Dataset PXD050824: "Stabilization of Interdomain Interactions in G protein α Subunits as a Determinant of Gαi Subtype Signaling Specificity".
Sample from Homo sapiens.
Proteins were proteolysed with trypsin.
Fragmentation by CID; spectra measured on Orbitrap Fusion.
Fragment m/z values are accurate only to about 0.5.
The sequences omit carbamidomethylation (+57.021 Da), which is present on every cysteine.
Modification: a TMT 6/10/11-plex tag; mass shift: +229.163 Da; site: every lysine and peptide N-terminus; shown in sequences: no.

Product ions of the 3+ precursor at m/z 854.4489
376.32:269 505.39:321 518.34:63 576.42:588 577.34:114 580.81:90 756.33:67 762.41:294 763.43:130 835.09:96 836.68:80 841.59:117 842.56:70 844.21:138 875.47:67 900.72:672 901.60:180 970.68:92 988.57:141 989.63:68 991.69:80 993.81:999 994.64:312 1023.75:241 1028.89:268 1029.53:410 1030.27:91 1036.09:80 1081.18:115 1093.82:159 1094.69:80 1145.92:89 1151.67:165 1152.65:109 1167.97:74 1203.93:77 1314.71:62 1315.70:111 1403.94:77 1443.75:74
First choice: VINDGLFYYEQDLWAEK
Match confidence: 99%
Molecular formula: C115[13C]8H179N23[15N]2O34
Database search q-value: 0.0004
Protein's organism: Homo sapiens
Neutral mass: 2560.325 Da
Residues whose order the peaks leave open: V1-L6, Q11-D12
What each peak is: 993.81 is b14^2, 900.72 is b13^2, 576.42 is y3, 505.39 is y2, 762.41 is y4, 376.32 is y1, 1028.89 is b15^2, 1151.67 is b8, 1093.82 is b16^2, 988.57 is b7, 844.21 is b12^2, 763.43 is y4 M+1, 841.59 is b6, 577.34 is y3 M+1, 1152.65 is b8 M+1, 835.09 is b12-18^2, 970.68 is b7-18, 1443.75 is b10, 842.56 is b6 M+1, 989.63 is b7 M+1, 875.47 is y5, 1314.71 is b9